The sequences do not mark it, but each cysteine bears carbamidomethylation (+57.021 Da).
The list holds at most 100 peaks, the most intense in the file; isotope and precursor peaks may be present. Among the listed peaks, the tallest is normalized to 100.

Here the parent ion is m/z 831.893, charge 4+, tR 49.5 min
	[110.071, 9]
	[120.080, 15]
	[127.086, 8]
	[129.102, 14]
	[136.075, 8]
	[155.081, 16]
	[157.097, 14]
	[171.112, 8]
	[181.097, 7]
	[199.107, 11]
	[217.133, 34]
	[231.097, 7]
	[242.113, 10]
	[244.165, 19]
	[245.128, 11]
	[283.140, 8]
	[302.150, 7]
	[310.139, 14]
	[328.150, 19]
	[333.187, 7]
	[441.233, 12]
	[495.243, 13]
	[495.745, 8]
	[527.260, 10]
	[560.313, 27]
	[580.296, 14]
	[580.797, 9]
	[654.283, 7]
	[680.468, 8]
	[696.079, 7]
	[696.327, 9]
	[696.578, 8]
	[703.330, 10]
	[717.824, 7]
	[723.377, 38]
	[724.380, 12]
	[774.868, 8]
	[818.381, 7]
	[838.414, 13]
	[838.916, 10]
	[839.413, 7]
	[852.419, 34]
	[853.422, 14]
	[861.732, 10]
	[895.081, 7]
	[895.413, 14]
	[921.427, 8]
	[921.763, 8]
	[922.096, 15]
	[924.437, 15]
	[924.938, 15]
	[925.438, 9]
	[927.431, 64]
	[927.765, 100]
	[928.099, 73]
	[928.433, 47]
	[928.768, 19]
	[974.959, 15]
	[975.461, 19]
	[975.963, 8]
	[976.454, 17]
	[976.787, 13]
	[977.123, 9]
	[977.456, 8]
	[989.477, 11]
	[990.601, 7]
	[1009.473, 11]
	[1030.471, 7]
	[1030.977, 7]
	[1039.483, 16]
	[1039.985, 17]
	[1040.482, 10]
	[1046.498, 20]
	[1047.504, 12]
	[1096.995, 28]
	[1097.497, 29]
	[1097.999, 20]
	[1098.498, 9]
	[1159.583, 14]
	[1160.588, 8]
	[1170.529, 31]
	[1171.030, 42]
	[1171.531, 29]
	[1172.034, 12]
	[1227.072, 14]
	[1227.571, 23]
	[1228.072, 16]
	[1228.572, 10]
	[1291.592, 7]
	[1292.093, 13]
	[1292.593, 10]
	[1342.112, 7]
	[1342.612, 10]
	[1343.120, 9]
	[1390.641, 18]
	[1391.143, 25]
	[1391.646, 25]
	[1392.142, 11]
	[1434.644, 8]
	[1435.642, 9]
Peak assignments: [(333.19, "y3 +TGR"), (560.31, "y6 +GAV"), (723.38, "y7 +Y"), (852.42, "y8 +E"), (989.48, "y9 +H"), (495.24, "y9²⁺"), (1046.50, "y10 +G"), (1159.58, "y11 +L"), (580.30, "y11²⁺"), (1434.64, "y13 +CD"), (717.82, "y13²⁺"), (838.41, "y15²⁺ +KL"), (924.44, "y17²⁺ +GD"), (974.96, "y18²⁺ +T"), (1039.48, "y19²⁺ +E"), (1097.00, "y20²⁺ +D"), (1170.53, "y21²⁺ +F"), (1227.07, "y22²⁺ +L"), (818.38, "y22³⁺"), (1291.59, "y23²⁺ +E"), (1342.11, "y24²⁺ +T"), (895.08, "y24³⁺"), (1390.64, "y25²⁺ +P"), (927.43, "y25³⁺"), (157.10, "b2 +VG"), (1030.47, "y19-H2O²⁺"), (283.14, "b4-H2O"), (527.26, "b6-H2O"), (129.10, "a2"), (127.09, "int(GP-CO)"), (155.08, "int(GP)"), (171.11, "int(LG)"), (181.10, "int(PT-H2O)"), (199.11, "int(PT)"), (217.13, "int(PF-CO)"), (231.10, "int(TE)"), (242.11, "int(SGP)"), (245.13, "int(PF)"), (302.15, "int(GPF)"), (310.14, "int(PTE-H2O)"), (328.15, "int(PTE)"), (441.23, "int(PTEL)"), (703.33, "int(PTELFD)"), (110.07, "Imm-H"), (120.08, "Imm-F"), (136.08, "Imm-Y"), (495.75, "y9²⁺ iso1"), (580.80, "y11²⁺ iso1"), (724.38, "y7 iso1"), (838.92, "y15²⁺ iso1"), (839.41, "y15²⁺ iso2"), (853.42, "y8 iso1"), (895.41, "y24³⁺ iso1"), (924.94, "y17²⁺ iso1"), (925.44, "y17²⁺ iso2"), (927.77, "y25³⁺ iso1"), (928.10, "y25³⁺ iso2"), (928.43, "y25³⁺ iso3"), (975.46, "y18²⁺ iso1"), (975.96, "y18²⁺ iso2"), (1030.98, "y19-H2O²⁺ iso1"), (1039.99, "y19²⁺ iso1"), (1040.48, "y19²⁺ iso2"), (1047.50, "y10 iso1"), (1097.50, "y20²⁺ iso1"), (1098.00, "y20²⁺ iso2"), (1098.50, "y20²⁺ iso3"), (1160.59, "y11 iso1"), (1171.03, "y21²⁺ iso1"), (1171.53, "y21²⁺ iso2"), (1172.03, "y21²⁺ iso3"), (1227.57, "y22²⁺ iso1"), (1228.07, "y22²⁺ iso2"), (1228.57, "y22²⁺ iso3"), (1292.09, "y23²⁺ iso1"), (1292.59, "y23²⁺ iso2"), (1342.61, "y24²⁺ iso1"), (1343.12, "y24²⁺ iso2"), (1391.14, "y25²⁺ iso1"), (1391.65, "y25²⁺ iso2"), (1392.14, "y25²⁺ iso3"), (1435.64, "y13 iso1")]
Call: VGSGPFPTELFDETGDKLCDLGHEYGAVTGR (0.99)
PTMs: only the fixed ones; Chemical formula: C145H218N38O50S; Calculated mass: 3323.5405 Da; Bonds covered: 19 of 30; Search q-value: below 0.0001; Protein match: Adenylosuccinate synthetase (purA, A0A2G8ICI1); Position in protein: 275-305; Taxon: Prevotella intermedia; Neutral mass: 3323.543 Da; Order not shown by the fragments: V1-G2, S3-F6, G15-D16, K17-L18, C19-D20, G26-V28, T29-R31

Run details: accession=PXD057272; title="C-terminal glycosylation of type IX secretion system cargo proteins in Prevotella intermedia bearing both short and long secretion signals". Sample source (organism): Prevotella intermedia ATCC 25611 = DSM 20706. Sample conditions: strain: ATCC 25611; medium: brain-heart infusion and tryptic soy broth with hemin, vitamin K and cysteine; time: 24 h growth. The enzyme used for digestion was trypsin. Spectra from Orbitrap Fusion Lumos.